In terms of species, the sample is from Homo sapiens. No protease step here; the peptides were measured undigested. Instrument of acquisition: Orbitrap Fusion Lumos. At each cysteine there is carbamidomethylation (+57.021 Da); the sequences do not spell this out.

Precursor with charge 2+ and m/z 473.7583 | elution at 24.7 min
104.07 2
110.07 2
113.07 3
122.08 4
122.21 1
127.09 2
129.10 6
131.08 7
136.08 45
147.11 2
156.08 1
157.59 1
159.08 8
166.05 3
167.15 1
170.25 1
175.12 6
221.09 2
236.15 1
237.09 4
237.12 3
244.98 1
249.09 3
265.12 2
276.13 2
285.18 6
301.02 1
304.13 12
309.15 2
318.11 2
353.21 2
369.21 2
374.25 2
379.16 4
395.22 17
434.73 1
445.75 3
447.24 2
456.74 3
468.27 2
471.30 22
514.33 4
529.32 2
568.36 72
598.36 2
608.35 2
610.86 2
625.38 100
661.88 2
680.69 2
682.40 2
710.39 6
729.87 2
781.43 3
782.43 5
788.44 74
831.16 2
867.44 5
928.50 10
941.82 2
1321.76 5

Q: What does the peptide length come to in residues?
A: Residue count: 9.

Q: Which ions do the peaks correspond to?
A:
y1 +R	175.12
y3 +AK	374.25
y4 +P	471.30
y4++	236.15
y5 +P	568.36
y6 +G	625.38
y7 +Y	788.44
b2 +GT	159.08
b4 +YG	379.16
y6-NH3	608.35
b3-H2O	304.13
a2	131.08
YG internal	221.09
TY-CO internal	237.12
TY internal	265.12
immonium Y	136.08

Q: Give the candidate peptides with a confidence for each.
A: GTYGPPAKR
Confidence: 99%

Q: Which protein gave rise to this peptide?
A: AT-rich interactive domain-containing protein 1A (ARID1A, O14497), residues 1375 to 1383.

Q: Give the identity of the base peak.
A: Assignment for m/z 625.38: y6, i.e. the last 6 residues (GPPAKR), charge 1+.

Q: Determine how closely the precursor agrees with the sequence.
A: Calculation gives m/z 473.7589, hence an error of -1.2 ppm.